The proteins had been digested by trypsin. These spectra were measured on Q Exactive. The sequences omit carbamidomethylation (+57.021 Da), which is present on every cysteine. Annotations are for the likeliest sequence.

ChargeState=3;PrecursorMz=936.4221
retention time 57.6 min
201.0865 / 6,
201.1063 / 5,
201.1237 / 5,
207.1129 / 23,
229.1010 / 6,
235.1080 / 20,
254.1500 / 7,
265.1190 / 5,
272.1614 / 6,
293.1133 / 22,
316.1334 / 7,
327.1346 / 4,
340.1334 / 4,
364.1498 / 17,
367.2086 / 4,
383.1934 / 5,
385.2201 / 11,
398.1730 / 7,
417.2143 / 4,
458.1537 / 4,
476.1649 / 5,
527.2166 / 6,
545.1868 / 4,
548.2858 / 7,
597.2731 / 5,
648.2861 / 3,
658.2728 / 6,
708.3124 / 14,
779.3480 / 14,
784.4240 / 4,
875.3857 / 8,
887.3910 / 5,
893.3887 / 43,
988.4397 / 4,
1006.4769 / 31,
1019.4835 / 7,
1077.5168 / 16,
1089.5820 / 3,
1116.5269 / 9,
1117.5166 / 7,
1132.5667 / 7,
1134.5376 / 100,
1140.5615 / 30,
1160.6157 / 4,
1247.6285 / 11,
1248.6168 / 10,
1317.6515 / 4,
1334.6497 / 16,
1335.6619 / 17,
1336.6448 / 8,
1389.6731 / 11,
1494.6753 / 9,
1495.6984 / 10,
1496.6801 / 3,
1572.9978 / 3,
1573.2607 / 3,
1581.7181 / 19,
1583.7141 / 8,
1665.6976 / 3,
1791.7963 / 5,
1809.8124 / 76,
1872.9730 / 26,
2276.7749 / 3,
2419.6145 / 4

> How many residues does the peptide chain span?
A total of 25 residues.

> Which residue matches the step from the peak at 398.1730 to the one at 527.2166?
Difference 129.0436, in line with glutamate (E) (residue mass 129.0426).

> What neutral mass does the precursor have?
Applying (m/z − 1.00728) × 3 yields 2806.244 Da.

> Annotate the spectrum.
385.2201 is y3 +HTK, 548.2858 is y4 +Y, 708.3124 is y5 +C, 779.3480 is y6 +A, 893.3887 is y7 +N, 1006.4769 is y8 +I, 1077.5168 is y9 +A, 1134.5376 is y10 +G, 1247.6285 is y11 +I, 1334.6497 is y12 +S, 1494.6753 is y13 +C, 1581.7181 is y14 +S, 1809.8124 is y16 +PM, 235.1080 is b2 +AY, 398.1730 is b3 +Y, 527.2166 is b4 +E, 367.2086 is y3-18, 875.3857 is y7-18, 1116.5269 is y10-18, 1117.5166 is y10-17, 1317.6515 is y12-17, 1791.7963 is y16-18, 207.1129 is a2, 201.0865 is int. EA, 201.1063 is int. PM-28, 201.1237 is int. SL, 229.1010 is int. PM, 254.1500 is int. ASL-18, 265.1190 is int. YE-28, 272.1614 is int. ASL, 293.1133 is int. YE, 316.1334 is int. PMS, 327.1346 is int. YY, 364.1498 is int. YEA, 476.1649 is int. PMSC, 1335.6619 is y12 iso1

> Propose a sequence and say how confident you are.
  AYYEASLAEPMSCSIGAINACYHTK	secure